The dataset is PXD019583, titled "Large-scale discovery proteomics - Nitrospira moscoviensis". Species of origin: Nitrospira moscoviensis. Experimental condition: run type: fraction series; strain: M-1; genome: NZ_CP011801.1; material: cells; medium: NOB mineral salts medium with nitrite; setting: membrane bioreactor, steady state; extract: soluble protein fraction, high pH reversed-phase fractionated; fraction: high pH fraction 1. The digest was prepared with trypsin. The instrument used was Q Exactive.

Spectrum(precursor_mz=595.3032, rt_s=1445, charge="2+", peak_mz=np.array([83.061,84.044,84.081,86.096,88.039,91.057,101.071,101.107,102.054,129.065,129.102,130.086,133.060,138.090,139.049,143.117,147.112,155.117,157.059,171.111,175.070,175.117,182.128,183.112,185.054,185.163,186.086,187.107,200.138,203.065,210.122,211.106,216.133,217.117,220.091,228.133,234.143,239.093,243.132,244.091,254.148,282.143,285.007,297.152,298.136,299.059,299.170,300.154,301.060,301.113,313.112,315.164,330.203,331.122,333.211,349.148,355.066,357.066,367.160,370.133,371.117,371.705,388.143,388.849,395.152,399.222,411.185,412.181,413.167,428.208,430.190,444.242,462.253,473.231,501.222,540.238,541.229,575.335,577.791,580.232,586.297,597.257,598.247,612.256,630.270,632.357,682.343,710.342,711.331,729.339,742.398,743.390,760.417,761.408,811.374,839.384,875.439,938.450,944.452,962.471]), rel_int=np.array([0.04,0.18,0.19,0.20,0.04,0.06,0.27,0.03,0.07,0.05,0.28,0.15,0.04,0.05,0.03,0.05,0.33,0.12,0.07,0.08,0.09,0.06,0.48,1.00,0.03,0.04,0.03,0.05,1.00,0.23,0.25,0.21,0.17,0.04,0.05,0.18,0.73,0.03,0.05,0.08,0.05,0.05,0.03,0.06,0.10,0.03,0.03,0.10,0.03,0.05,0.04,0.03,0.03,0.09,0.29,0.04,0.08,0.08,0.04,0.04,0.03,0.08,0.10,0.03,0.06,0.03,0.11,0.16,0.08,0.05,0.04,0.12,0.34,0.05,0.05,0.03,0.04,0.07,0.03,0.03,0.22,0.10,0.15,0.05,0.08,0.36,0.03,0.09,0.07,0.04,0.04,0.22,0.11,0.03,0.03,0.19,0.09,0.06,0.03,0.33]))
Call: QVSDQGIEVSK
Conf.: 0.99
Mass error: -5.7 ppm
Share of listed intensity explained: 74%
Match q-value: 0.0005
From protein: Uncharacterized protein (NITMOv2_3600, A0A0K2GHA6)
Taxon: Nitrospira moscoviensis
Measured neutral mass: 1188.592 Da
Annotated peaks: 147.11 y1+ | 234.14 y2+ | 333.21 y3+ | 462.25 y4+ | 575.34 y5+ | 632.36 y6+ | 760.42 y7+ | 875.44 y8+ | 962.47 y9+ | 228.13 b2+ | 315.16 b3+ | 430.19 b4+ | 129.10 y1-H2O+ | 130.09 y1-NH3+ | 216.13 y2-H2O+ | 217.12 y2-NH3+ | 444.24 y4-H2O+ | 742.40 y7-H2O+ | 743.39 y7-NH3+ | 371.71 y7-H2O++ | 473.23 y9-NH3++ | 210.12 b2-H2O+ | 211.11 b2-NH3+ | 297.15 b3-H2O+ | 298.14 b3-NH3+ | 412.18 b4-H2O+ | 413.17 b4-NH3+ | 540.24 b5-H2O+ | 597.26 b6-H2O+ | 598.25 b6-NH3+ | 710.34 b7-H2O+ | 711.33 b7-NH3+ | 839.38 b8-H2O+ | 938.45 b9-H2O+ | 101.07 a1+ | 200.14 a2+ | 586.30 precursor-H2O++ | 143.12 internal-GI-CO | 171.11 internal-GI | 175.07 internal-SD-CO | 185.05 internal-SD-H2O | 186.09 internal-QG | 187.11 internal-VS | 203.07 internal-SD | 243.13 internal-IE | 244.09 internal-DQ | 282.14 internal-GIE-H2O | 299.17 internal-QGI | 300.15 internal-GIE | 301.11 internal-DQG | 313.11 internal-SDQ-H2O | 331.12 internal-SDQ | 388.14 internal-SDQG | 399.22 internal-GIEV | 428.21 internal-QGIE | 84.04 immonium E-H2O | 84.08 immonium K-NH3 | 86.10 immonium L/I | 88.04 immonium D | 101.11 immonium K | 102.05 immonium E